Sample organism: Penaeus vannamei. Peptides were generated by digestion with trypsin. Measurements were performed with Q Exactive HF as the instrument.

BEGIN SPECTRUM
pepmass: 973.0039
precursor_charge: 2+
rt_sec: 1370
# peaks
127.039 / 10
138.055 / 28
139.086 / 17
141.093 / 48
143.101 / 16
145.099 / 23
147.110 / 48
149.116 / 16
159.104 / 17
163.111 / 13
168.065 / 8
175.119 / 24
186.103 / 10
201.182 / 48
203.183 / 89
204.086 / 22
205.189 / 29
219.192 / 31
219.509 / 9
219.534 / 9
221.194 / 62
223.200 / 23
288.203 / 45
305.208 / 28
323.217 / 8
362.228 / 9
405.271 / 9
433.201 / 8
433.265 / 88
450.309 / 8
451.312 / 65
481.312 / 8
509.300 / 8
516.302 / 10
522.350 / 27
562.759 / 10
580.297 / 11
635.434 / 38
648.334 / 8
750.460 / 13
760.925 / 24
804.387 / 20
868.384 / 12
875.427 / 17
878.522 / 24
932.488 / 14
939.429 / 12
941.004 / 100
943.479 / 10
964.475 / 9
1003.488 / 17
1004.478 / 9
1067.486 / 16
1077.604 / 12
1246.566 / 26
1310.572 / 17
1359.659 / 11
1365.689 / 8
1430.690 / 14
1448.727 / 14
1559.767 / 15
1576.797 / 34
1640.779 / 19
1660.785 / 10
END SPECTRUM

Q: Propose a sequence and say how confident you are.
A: [+304.2054]-QM[+15.9949]C[+57.0215]QAQGADLAK[+304.2054], confident, 99%

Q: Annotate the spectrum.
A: 941.004 (parent-CH4SO²⁺) | 433.265 (b1) | 451.312 (y1) | 635.434 (y3) | 305.208 (intact tag) | 522.350 (y2) | 1246.566 (b9-CH4SO) | 878.522 (y6) | 804.387 (b4-CH4SO) | 1003.488 (b6-CH4SO) | 875.427 (b5-CH4SO) | 1310.572 (b9) | 1067.486 (b6) | 1448.727 (y11-CH4SO) | 1430.690 (b11-CH4SO) | 750.460 (y4) | 868.384 (b4) | 939.429 (b5) | 1077.604 (y8) | 580.297 (b2) | 516.302 (b2-CH4SO) | 964.475 (parent-NH3²⁺) | 405.271 (a1) | 1365.689 (y10)

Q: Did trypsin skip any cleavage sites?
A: Zero.

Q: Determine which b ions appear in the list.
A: b1, b2, b4, b5, b6 and b9.

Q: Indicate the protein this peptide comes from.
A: C-type lectin-1 (E9LXE6), residues 54 to 65.

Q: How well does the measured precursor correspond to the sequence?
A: That is an error of -4.4 ppm, since the calculated m/z is 973.0082.